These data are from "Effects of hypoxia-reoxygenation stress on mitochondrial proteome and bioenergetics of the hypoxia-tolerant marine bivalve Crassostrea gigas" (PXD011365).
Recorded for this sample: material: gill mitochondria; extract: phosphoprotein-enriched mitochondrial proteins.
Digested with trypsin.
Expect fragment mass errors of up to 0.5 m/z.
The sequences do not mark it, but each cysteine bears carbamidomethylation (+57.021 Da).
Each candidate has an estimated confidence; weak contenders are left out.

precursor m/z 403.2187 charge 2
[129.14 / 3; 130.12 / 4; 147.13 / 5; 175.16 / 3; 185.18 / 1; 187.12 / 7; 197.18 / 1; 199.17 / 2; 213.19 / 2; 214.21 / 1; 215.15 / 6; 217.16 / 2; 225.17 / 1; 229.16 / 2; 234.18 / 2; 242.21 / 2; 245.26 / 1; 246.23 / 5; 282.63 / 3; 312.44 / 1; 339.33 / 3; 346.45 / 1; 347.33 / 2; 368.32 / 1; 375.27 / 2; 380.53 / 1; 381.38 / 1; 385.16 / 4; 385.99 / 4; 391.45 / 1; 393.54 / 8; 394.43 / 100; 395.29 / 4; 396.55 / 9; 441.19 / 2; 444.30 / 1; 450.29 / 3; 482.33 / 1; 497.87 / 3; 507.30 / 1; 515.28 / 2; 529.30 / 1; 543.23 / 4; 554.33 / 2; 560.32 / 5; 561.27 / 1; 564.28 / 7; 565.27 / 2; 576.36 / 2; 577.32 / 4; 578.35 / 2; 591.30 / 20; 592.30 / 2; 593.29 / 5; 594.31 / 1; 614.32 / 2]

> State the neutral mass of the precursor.
804.423 Da [(m/z − 1.00728) × 2].

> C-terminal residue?
R (arginine).

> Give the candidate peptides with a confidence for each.
QIGGGFAR - high

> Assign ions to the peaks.
* 175.16 = y1
* 246.23 = y2
* 450.29 = y4
* 564.28 = y6
* 560.32 = b6
* 375.27 = y3-H2O
* 543.23 = b6-NH3
* 394.43 = prec-H2O²⁺
* 561.27 = b6 isotope
* 565.27 = y6 isotope

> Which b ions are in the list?
b6.

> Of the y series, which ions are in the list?
y1, y2, y4 and y6.